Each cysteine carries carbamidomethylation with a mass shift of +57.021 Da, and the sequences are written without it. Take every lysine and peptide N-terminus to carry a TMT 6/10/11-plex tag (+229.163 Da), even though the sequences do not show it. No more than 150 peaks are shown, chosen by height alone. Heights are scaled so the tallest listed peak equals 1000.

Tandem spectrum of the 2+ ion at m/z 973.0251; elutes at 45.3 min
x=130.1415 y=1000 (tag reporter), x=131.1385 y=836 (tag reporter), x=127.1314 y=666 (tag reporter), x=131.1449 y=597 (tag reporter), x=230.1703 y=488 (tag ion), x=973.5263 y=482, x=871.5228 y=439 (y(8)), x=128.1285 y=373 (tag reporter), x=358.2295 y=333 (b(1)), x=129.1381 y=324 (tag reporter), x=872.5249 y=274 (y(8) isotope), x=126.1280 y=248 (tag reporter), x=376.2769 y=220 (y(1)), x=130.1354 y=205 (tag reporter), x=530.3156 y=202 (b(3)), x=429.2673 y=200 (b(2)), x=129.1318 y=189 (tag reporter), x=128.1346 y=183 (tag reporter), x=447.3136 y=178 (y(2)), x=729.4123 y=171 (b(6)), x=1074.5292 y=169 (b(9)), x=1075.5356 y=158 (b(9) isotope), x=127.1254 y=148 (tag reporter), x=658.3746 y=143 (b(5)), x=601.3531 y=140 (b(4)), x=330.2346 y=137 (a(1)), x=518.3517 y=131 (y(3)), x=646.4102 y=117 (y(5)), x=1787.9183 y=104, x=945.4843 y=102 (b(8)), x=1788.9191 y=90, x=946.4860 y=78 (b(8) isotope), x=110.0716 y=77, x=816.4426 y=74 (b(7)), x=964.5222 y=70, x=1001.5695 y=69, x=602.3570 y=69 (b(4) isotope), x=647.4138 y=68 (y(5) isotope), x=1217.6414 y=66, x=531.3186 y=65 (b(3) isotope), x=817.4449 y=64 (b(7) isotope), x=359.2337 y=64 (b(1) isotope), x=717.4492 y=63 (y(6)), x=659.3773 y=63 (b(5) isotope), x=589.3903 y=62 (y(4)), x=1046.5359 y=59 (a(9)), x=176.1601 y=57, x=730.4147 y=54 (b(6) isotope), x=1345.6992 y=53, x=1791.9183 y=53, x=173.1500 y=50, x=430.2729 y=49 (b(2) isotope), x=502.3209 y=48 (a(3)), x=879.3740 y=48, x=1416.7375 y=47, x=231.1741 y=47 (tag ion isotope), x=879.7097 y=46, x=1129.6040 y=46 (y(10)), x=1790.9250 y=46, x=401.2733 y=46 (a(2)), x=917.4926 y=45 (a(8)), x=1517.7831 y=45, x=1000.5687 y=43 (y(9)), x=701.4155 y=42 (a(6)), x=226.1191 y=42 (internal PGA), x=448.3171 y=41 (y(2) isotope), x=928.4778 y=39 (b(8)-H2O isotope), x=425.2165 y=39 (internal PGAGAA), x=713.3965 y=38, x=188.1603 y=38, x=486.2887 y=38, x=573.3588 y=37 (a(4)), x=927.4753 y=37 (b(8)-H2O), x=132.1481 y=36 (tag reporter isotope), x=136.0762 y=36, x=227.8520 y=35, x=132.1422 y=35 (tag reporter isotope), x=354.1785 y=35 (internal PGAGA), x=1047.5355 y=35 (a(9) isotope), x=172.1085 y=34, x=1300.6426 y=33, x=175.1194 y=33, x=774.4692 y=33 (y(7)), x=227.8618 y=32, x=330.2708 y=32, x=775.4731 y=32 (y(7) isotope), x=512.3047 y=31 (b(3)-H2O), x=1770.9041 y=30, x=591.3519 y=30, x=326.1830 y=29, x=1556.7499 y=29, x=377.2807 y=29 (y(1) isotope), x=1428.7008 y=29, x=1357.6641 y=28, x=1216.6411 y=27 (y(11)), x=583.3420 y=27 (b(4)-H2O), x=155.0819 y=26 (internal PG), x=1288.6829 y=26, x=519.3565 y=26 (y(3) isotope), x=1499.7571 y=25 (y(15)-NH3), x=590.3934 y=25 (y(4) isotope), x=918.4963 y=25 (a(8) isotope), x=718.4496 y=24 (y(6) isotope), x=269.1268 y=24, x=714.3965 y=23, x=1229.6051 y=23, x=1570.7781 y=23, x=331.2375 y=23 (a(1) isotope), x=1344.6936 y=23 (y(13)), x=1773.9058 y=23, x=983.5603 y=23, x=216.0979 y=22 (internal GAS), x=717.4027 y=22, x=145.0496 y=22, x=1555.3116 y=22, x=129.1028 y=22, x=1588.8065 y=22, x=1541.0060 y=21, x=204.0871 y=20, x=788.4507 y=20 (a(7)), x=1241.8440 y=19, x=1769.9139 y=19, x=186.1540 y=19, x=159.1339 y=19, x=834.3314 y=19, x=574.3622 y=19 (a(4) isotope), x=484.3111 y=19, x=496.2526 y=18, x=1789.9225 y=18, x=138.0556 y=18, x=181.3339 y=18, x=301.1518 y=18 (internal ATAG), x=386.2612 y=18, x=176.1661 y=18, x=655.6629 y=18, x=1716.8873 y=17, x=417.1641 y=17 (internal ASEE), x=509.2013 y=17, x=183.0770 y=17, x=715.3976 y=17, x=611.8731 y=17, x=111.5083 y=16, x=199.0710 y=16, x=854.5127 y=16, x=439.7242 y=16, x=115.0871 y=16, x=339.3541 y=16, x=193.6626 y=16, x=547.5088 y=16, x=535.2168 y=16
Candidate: QATAGASEEPGAGAAAK
Est. probability: 0.99
Not ruled out: none in contention
Modified residues: only the fixed ones; Formula: C76[13C]8H139N21[15N]2O29; Theoretical neutral mass: 1944.0318 Da; Matched intensity: 79%; Observed mass: 1944.036 Da

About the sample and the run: Origin (species): Drosophila melanogaster. Sample conditions: extract: iPOND streptavidin pull-down of EdU-labelled nascent chromatin; multiplexed conditions: EdU pulse and thymidine chase replicates. Cleaved with trypsin. For these spectra the fragmentation method was HCD.